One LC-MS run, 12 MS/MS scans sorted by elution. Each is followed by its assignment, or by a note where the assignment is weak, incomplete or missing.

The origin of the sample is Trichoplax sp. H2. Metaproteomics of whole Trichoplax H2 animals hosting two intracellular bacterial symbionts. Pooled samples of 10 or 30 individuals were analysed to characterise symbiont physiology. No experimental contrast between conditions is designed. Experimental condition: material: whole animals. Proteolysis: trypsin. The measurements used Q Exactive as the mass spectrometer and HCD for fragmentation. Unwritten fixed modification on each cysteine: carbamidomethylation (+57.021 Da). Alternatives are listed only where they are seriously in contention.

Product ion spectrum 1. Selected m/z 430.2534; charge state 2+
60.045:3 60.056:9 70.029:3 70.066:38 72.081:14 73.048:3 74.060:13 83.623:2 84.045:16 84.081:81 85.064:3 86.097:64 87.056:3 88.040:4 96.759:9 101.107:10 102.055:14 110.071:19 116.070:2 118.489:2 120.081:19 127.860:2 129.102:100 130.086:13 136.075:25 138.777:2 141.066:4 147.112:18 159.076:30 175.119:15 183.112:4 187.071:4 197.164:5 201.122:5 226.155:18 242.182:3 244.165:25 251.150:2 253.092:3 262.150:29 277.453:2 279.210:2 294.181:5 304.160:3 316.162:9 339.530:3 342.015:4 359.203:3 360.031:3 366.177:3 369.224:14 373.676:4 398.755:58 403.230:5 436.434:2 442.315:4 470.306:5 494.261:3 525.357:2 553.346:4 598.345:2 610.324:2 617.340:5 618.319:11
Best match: unknown

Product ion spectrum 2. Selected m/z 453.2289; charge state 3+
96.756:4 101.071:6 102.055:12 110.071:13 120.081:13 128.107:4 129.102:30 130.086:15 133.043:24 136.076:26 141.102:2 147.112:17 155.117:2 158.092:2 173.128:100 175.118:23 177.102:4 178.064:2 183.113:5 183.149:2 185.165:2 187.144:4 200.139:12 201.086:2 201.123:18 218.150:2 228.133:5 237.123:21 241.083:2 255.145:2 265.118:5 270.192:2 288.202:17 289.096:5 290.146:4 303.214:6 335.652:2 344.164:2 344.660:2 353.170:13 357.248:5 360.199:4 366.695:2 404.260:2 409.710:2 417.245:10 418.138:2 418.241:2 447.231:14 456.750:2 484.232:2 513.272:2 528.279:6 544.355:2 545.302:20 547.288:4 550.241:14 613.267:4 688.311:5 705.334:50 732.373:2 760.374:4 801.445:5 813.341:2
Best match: TYYEQELQKR
ID confidence: favoured
What each peak is: y1 (175.118), y2 (303.214), y4 (544.355), y8 2+ (547.288), b2 (265.118), y1-NH3 (158.092), y7-H2O 2+ (456.750), a2 (237.123), Imm-Q (101.071), Imm-E (102.055), Imm-Y (136.076)

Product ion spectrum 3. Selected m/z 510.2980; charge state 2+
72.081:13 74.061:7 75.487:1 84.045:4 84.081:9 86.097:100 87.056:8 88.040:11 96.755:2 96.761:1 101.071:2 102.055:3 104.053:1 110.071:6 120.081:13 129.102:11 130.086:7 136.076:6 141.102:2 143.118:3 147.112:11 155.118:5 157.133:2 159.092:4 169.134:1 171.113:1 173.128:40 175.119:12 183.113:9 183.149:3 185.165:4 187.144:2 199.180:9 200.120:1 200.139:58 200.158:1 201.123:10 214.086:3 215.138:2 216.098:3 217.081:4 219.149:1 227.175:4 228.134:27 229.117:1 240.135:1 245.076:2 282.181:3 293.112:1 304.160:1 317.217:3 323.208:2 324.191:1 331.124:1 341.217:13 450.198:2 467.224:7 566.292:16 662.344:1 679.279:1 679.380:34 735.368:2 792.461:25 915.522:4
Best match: NLILVYER
ID confidence: probable
Modified residues: none; Calculated monoisotopic mass: 1018.5811 Da; Intensity explained: 63%; Source protein: Plectin/eS10 N-terminal domain-containing protein (TRIADDRAFT_36386, B3S5Q3)
What each peak is: y1 (175.119), y2 (304.160), y3 (467.224), y4 (566.292), y5 (679.380), y6 (792.461), b2 (228.134), b3 (341.217), y3-NH3 (450.198), y5-NH3 (662.344), b3-H2O (323.208), b3-NH3 (324.191), a1 (87.056), a2 (200.139), LI-CO internal (199.180), LI internal (227.175), YE internal (293.112), Imm-V (72.081), Imm-E-H2O (84.045), Imm-L/I (86.097), Imm-E (102.055), Imm-Y (136.076)

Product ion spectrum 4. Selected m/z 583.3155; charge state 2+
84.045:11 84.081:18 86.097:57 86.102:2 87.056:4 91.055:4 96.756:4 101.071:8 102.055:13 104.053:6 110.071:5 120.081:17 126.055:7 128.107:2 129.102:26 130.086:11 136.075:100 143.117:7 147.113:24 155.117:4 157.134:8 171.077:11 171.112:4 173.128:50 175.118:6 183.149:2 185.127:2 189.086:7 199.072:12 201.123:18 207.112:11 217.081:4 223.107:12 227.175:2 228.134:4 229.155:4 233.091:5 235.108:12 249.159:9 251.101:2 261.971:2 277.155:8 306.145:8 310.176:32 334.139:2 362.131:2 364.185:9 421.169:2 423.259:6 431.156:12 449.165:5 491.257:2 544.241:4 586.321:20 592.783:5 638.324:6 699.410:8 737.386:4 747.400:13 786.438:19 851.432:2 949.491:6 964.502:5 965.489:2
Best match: unassigned

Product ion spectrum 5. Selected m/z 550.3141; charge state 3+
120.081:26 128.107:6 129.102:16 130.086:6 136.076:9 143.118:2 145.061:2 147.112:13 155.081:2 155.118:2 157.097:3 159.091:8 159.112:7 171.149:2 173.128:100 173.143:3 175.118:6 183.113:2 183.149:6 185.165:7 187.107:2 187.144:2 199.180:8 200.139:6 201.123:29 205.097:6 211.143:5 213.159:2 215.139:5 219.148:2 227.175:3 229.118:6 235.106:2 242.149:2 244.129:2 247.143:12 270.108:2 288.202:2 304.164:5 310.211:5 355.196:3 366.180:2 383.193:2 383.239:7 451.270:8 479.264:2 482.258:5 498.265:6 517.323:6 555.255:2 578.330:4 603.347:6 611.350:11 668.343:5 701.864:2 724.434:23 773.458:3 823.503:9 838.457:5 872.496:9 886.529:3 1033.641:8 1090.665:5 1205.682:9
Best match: no reliable match

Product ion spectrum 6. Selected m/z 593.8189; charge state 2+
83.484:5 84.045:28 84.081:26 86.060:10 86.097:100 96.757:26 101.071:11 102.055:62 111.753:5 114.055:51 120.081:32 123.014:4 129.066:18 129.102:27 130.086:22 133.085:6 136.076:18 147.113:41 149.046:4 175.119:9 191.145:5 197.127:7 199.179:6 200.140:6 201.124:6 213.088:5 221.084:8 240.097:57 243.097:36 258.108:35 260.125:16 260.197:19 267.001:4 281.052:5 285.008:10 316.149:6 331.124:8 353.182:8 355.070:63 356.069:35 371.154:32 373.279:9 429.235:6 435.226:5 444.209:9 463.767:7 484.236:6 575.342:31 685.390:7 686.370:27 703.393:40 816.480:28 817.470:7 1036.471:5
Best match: QEVADAAEILK
ID confidence: uncertain
What each peak is: y1 (147.113), y2 (260.197), y3 (373.279), b2 (258.108), y1-H2O (129.102), y1-NH3 (130.086), b2-H2O (240.097), a1 (101.071), Imm-E-H2O (84.045), Imm-K-NH3 (84.081), Imm-L/I (86.097), Imm-E (102.055)

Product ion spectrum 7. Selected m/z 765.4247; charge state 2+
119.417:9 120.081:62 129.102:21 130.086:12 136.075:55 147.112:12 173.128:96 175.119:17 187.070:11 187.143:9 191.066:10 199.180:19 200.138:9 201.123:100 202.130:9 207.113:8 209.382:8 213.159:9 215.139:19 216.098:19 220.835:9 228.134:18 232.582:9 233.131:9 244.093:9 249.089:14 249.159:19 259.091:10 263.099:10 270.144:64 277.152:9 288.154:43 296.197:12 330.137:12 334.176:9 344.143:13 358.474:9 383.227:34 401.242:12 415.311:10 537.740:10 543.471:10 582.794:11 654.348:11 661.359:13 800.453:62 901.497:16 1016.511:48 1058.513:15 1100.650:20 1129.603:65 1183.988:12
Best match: not identified

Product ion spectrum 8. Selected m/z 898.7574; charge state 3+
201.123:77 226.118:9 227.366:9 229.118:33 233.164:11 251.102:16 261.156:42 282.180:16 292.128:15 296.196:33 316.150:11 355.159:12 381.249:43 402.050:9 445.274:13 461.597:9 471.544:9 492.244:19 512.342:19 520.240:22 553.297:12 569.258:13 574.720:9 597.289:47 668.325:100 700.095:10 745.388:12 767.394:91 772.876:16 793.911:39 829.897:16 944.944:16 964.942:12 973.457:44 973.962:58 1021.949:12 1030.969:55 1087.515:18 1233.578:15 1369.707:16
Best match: no confident match

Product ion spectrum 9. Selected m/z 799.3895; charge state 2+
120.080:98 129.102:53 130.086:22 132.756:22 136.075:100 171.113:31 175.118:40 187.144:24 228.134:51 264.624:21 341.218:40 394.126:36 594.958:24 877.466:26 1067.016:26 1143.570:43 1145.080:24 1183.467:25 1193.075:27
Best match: no confident match

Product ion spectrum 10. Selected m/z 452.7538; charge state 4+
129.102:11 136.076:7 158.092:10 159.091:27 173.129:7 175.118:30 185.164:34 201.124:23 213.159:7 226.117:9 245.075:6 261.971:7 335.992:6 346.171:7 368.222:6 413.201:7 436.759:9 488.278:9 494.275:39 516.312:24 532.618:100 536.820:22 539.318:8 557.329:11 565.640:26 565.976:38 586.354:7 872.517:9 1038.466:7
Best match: KNISSLKTDGFTVNGVK
ID confidence: uncertain
What each peak is: y5 (516.312), b8 (872.517), b8 2+ (436.759), b9 2+ (494.275), y1-H2O (129.102), b2-NH3 (226.117)

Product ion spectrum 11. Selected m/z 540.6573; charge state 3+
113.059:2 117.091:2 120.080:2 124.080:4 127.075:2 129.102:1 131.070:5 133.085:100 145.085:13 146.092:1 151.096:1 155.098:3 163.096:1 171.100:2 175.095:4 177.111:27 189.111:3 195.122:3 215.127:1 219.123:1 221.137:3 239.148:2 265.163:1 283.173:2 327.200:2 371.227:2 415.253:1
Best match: no peptide assigned

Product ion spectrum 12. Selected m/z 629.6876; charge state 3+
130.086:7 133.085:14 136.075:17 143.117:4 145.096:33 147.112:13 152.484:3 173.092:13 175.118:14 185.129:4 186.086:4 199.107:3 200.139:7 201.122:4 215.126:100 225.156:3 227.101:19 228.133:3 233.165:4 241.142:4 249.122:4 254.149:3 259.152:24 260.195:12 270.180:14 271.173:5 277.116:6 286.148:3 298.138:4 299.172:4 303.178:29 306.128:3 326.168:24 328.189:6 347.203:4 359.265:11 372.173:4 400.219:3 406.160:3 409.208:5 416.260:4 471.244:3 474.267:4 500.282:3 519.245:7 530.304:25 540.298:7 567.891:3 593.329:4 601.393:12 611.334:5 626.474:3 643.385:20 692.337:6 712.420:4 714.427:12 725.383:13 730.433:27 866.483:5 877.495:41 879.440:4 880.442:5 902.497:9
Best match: TAPEVTLANIFEEIVIK
ID confidence: probable
Modified residues: none; Calculated monoisotopic mass: 1886.0401 Da; Intensity explained: 37%; Source protein: Transcription initiation factor TFIID subunit 1 (TRIADDRAFT_56340, B3RXV1)
What each peak is: y1 (147.112), y2 (260.195), y3 (359.265), y5 (601.393), y6 (730.433), y7 (877.495), b2 (173.092), y1-NH3 (130.086), y6-H2O (712.420), b9-H2O (879.440), b9-NH3 (880.442), a2 (145.096), APE internal (298.138), LAN internal (299.172), PEV internal (326.168), EEI internal (372.173), TLAN internal (400.219), FEE internal (406.160), EEIV internal (471.244), IFEE internal (519.245), PEVTL internal (540.298), PEVTLA internal (611.334)